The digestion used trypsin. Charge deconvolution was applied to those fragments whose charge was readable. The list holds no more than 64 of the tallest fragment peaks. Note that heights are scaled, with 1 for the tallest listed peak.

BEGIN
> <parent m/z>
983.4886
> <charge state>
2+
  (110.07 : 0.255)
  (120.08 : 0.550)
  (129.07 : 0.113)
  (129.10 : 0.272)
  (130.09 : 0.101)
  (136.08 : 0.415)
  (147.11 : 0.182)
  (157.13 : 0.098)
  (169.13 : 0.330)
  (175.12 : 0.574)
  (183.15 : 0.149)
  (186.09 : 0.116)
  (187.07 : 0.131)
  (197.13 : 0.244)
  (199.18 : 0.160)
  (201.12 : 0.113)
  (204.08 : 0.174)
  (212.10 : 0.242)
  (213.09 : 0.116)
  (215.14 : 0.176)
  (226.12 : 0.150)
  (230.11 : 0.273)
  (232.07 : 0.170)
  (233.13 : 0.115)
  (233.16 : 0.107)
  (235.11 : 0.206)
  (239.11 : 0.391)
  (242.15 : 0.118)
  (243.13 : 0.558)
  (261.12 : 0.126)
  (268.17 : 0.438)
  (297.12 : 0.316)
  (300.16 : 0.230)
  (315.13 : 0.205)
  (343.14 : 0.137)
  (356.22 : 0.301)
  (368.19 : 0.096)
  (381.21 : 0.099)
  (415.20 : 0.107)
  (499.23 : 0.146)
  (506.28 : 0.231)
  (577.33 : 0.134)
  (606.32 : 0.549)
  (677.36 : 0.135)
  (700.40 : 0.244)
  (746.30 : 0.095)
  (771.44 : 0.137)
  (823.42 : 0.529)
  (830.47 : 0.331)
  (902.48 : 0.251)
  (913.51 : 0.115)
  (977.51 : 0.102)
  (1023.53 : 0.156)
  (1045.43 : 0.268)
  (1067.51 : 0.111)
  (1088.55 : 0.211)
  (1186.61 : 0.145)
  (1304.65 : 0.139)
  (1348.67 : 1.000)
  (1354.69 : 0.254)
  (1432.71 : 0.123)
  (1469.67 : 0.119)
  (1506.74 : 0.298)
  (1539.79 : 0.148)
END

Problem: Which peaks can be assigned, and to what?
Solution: imm(Y) = 136.08 | y1 = 175.12 | b2-H2O = 212.10 | b2-NH3 = 213.09 | b2 = 230.11 | b3-H2O = 343.14 | b5-H2O = 499.23 | y6 = 700.40 | y7 = 771.44 | y8 = 902.48 | y9 = 1088.55 | y11 = 1348.67 | y13 = 1506.74

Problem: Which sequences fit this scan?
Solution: QTMVGTPYWMAPEVVTR
Estimated probability: 90%
Also possible: n/a